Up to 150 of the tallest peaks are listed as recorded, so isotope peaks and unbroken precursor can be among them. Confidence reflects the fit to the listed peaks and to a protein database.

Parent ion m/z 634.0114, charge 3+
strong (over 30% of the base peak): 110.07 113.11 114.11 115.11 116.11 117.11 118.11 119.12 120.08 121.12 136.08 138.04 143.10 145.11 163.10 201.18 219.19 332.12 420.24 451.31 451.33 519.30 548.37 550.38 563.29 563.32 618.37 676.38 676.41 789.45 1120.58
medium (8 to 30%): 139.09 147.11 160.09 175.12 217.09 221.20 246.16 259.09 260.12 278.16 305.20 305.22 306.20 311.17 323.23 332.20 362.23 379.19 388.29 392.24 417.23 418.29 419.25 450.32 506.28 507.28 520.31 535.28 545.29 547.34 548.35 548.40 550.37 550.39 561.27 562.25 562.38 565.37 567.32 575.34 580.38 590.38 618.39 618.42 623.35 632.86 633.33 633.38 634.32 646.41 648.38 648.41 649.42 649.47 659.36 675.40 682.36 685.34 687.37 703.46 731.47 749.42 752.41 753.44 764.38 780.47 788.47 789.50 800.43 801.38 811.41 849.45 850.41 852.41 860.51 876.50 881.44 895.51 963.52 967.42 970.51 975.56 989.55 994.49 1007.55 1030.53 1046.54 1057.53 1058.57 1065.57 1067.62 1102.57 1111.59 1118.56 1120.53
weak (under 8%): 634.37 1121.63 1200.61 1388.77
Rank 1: (itraq8)-GGSGLISEDMVVK(itraq8)
Confidence: secure
Runners-up: n/a
Modifications: an iTRAQ 8-plex tag on the N-terminus and an iTRAQ 8-plex tag on K13 | Molecular formula: C68[13C]14H142N20[15N]2O26S | Monoisotopic mass: 1899.0597 Da | Precursor error: -24.9 ppm | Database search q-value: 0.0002 | Source protein: NADH-cytochrome b5 reductase (Ahy_B10g100658, A0A444WXE2) | Location: 270-282 | Protein's organism: Arachis hypogaea
Identified fragments: 451.31: y1+; 550.39: y2+; 649.47: y3+; 780.47: y4+; 895.51: y5+; 1111.59: y7+; 362.23: b1+; 419.25: b2+; 506.28: b3+; 563.32: b4+; 676.38: b5+; 789.50: b6+; 876.50: b7+; 1120.58: b9+; 1007.55: y6-NH3+; 545.29: b4-H2O+; 1102.57: b9-H2O+; 113.11: reporter ion; 114.11: reporter ion; 115.11: reporter ion; 116.11: reporter ion; 117.11: reporter ion; 118.11: reporter ion; 119.12: reporter ion; 121.12: reporter ion

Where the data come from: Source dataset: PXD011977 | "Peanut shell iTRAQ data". The sample originates from Arachis hypogaea. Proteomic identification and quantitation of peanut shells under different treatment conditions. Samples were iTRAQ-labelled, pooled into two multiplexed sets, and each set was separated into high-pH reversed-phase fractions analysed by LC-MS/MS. Cleaved with trypsin. Data acquired on TripleTOF 5600.